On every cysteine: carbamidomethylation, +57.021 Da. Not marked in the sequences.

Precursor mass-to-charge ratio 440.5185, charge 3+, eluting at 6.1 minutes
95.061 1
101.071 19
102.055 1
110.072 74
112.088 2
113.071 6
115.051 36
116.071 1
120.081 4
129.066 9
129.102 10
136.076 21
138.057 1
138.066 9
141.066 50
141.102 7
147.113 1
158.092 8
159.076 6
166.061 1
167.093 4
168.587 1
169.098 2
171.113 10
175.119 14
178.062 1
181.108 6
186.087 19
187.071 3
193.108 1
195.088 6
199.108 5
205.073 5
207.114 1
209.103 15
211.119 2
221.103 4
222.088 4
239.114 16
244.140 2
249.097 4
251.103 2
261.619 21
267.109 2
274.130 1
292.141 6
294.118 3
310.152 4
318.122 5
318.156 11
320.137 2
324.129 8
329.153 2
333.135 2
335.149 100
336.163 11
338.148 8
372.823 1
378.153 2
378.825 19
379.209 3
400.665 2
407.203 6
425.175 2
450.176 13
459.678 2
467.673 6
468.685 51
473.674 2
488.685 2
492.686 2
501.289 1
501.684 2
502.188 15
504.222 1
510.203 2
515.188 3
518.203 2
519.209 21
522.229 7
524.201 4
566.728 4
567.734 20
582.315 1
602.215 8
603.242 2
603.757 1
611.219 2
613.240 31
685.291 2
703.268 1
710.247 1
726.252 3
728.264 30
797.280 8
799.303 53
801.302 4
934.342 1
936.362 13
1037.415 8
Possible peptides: {"GGAPTHADYDCR": "secure"}
Modifications: only the fixed ones
Elemental formula: C53H78N18O20S
Error: -1.8 ppm
Bond coverage: 10 of 11
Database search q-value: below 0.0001
Protein's organism: Myxococcus xanthus
Neutral mass: 1318.534 Da
Residues whose order the peaks leave open: none
Ion assignments: 175.119 [y1+]; 335.149 [y2+]; 450.176 [y3+]; 613.240 [y4+]; 728.264 [y5+]; 799.303 [y6+]; 936.362 [y7+]; 468.685 [y7++]; 1037.415 [y8+]; 519.209 [y8++]; 567.734 [y9++]; 378.825 [y9+++]; 115.051 [b2+]; 186.087 [b3+]; 318.122 [y2-NH3+]; 459.678 [y7-H2O++]; 510.203 [y8-H2O++]; 158.092 [a3+]; 101.071 [int(GA-CO)]; 129.066 [int(GA)]; 141.102 [int(AP-CO)]; 159.076 [int(AD-CO)]; 169.098 [int(AP)]; 171.113 [int(PT-CO)]; 181.108 [int(HA-CO)]; 187.071 [int(AD)]; 199.108 [int(PT)]; 209.103 [int(HA)]; 211.119 [int(TH-CO)]; 221.103 [int(TH-H2O)]; 239.114 [int(TH)]; 292.141 [int(THA-H2O)]; 310.152 [int(THA)]; 324.129 [int(HAD)]; 407.203 [int(APTH)]; 425.175 [int(THAD)]; 522.229 [int(PTHAD)]; 685.291 [int(PTHADY)]; 110.072 [immonium H]; 112.088 [immonium R-NH3]; 136.076 [immonium Y]

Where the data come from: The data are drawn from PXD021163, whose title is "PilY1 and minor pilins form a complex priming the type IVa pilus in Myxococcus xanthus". Sample: Myxococcus xanthus DK 1622. Sample conditions: strain: DK1622 derivative. Cleaved with trypsin. Spectrometer: Q Exactive.